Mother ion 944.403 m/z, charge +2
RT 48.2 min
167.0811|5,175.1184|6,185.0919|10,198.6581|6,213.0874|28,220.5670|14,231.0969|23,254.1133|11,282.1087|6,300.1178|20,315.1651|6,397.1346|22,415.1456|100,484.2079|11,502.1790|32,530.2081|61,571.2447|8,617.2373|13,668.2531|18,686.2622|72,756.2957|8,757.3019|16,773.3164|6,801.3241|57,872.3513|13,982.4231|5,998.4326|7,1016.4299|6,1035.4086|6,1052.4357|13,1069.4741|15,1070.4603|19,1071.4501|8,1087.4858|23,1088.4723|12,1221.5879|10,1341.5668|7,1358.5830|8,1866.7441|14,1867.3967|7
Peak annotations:
231.0969 → y2+
530.2081 → y5+
617.2373 → y6+
801.3241 → y8+
872.3513 → y9+
315.1651 → b4+
1016.4299 → b11+
1087.4858 → b12+
1358.5830 → b15+
213.0874 → y2-H2O+
300.1178 → y3-H2O+
415.1456 → y4-H2O+
686.2622 → y7-H2O+
998.4326 → b11-H2O+
1069.4741 → b12-H2O+
1070.4603 → b12-NH3+
1341.5668 → b15-NH3+
167.0811 → internal-SP-H2O
185.0919 → internal-SP
571.2447 → internal-PTNGNS
What it could be:
#1 LGGSPTNGNSMAPSSPDSDP (highly likely)
PTMs: none | Formula: C75H118N22O33S | Calculated mass: 1886.7952 Da | Matched intensity: 69% | Cleavages seen: 6 of 19 | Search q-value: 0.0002 | Measured neutral mass: 1886.791 Da | Stretches of unproven order: L1-S4, P5-M11, P13-S14, P16-S18, D19-P20

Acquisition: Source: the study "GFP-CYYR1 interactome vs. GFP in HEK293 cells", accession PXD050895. Species: Homo sapiens. Sample conditions: strain: HEK293; material: cell lysate; extract: GFP-Trap affinity pull-down. Enzyme used for proteolysis: trypsin. The peptide ions were fragmented by HCD; the mass spectrometer was Q Exactive HF-X.